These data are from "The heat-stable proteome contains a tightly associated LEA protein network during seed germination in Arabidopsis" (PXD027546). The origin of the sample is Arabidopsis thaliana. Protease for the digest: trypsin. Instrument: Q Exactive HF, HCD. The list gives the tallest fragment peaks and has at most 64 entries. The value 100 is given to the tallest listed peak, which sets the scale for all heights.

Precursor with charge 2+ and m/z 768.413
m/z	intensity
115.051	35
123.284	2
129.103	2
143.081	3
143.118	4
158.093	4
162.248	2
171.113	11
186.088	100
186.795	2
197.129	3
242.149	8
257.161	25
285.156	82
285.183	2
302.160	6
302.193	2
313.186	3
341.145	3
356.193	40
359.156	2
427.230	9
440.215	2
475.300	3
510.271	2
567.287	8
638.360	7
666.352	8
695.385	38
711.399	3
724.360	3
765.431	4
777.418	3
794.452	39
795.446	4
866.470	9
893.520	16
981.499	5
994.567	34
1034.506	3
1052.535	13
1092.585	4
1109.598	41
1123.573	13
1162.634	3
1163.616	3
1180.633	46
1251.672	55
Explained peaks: b1 at 115.05, y1-H2O at 129.10, internal AA at 143.08, internal AV-CO at 143.12, a2 at 158.09, internal AV at 171.11, b2 at 186.09, internal AVA at 242.15, a3 at 257.16, b3 at 285.16, internal AVAA at 313.19, b4 at 356.19, internal AADT at 359.16, b5 at 427.23, y4 at 475.30, y5 at 638.36, y6 at 695.39, y14++ at 711.40, b8-H2O at 724.36, y7 at 794.45, y8 at 893.52, y9 at 994.57, y10 at 1109.60, y11-H2O at 1162.63, y11-NH3 at 1163.62, y11 at 1180.63, y12 at 1251.67
Peptide call: (carb)-AAVAADTVVGYTARK
Estimated confidence: 0.90
Alternative assignments: none found
Modified residues: carbamylation on the N-terminus
Calculated monoisotopic mass: 1534.8104 Da